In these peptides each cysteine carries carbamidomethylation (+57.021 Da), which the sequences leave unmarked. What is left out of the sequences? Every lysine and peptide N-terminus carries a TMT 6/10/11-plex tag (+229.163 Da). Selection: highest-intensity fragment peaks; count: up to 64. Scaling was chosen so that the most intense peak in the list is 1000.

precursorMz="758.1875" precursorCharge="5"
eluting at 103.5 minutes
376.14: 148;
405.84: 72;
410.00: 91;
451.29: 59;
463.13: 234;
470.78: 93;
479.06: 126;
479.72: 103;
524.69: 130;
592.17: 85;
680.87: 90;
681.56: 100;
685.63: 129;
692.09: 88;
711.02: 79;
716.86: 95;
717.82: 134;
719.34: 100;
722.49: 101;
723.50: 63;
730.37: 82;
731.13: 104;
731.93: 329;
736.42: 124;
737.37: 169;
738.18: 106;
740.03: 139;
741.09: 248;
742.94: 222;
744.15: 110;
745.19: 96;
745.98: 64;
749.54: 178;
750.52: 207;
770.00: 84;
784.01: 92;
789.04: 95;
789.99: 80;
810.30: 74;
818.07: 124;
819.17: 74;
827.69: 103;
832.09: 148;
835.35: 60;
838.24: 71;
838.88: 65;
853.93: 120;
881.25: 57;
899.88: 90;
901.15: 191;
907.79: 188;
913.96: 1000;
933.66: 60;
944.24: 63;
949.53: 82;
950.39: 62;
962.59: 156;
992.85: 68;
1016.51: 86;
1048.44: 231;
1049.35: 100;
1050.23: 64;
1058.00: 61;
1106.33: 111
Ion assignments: 376.14 -> y1 | 463.13 -> y2 | 470.78 -> y6++ | 592.17 -> y3 | 913.96 -> y23+++ | 1048.44 -> b7 | 1049.35 -> b7 M+1
Peptide matches:
1) SPLTICFPEYTGPSAFTEAVAHIQGQYESK 90%
Formula: C166[13C]8H262N38[15N]2O52S; Monoisotopic mass: 3785.9017 Da; Mass error: -0.1 ppm; Share of listed intensity explained: 23%; Bonds covered: 5 of 29; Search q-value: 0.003; Protein match: Isoform Alpha-2 of Guanine nucleotide-binding protein G(o) subunit alpha (Gnao1, P18872-2); Protein positions: 282-311; Organism: Mus musculus; Precursor neutral mass: 3785.901 Da

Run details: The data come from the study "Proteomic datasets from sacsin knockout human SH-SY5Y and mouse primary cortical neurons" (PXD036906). The material is from Mus musculus. Proteolysis: trypsin. Fragmentation technique: CID. MS2 resolution: low (0.5 m/z tolerance).